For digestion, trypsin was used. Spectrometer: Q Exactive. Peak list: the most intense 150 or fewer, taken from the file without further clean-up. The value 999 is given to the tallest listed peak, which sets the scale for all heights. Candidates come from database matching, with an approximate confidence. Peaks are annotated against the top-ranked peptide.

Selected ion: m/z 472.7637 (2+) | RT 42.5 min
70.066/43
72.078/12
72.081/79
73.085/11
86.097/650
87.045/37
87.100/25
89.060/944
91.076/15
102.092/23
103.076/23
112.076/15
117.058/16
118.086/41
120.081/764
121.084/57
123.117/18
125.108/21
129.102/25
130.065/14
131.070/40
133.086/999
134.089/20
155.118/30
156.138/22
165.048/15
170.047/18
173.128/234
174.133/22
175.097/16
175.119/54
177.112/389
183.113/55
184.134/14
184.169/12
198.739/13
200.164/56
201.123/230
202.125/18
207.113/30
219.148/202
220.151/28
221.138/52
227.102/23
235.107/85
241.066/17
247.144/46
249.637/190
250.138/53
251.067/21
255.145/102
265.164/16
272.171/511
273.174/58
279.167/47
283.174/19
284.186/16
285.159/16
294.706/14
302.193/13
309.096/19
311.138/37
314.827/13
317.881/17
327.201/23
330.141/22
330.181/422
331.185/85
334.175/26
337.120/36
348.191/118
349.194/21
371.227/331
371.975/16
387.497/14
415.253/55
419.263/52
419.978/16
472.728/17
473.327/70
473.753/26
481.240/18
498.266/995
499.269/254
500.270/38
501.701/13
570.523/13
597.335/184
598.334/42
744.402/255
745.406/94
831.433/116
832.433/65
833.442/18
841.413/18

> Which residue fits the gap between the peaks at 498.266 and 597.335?
The spacing of 99.069 matches valine (V), whose residue mass is 99.068.

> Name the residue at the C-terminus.
R, that is, arginine.

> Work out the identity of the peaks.
175.12 → y1 +R
272.17 → y2 +P
498.27 → y4 +PE
249.64 → y4^2
597.34 → y5 +V
744.40 → y6 +F
831.43 → y7 +S
201.12 → b2 +LS
348.19 → b3 +F
255.15 → y2-NH3
481.24 → y4-NH3
183.11 → b2-H2O
330.18 → b3-H2O
173.13 → a2
207.11 → int. SF-CO
219.15 → int. FV-CO
227.10 → int. PE
235.11 → int. SF
247.14 → int. FV
334.18 → int. SFV
70.07 → Imm-P
72.08 → Imm-V
86.10 → Imm-L/I
120.08 → Imm-F
73.09 → Imm-V iso1
87.10 → Imm-L/I iso1
121.08 → Imm-F iso1
174.13 → a2 iso1
202.13 → b2 iso1
220.15 → int. FV-CO iso1
250.14 → y4^2 iso1
273.17 → y2 iso1
331.19 → b3-H2O iso1
349.19 → b3 iso1
499.27 → y4 iso1
500.27 → y4 iso2
598.33 → y5 iso1
745.41 → y6 iso1
832.43 → y7 iso1
833.44 → y7 iso2

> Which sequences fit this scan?
LSFVPEPR
Certainty: firm
Other contenders: none in contention

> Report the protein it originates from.
Prosaposin receptor GPR37 (Gpr37, Q9QY42), residues 28 to 35.

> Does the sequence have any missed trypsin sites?
Missed cleavages: none.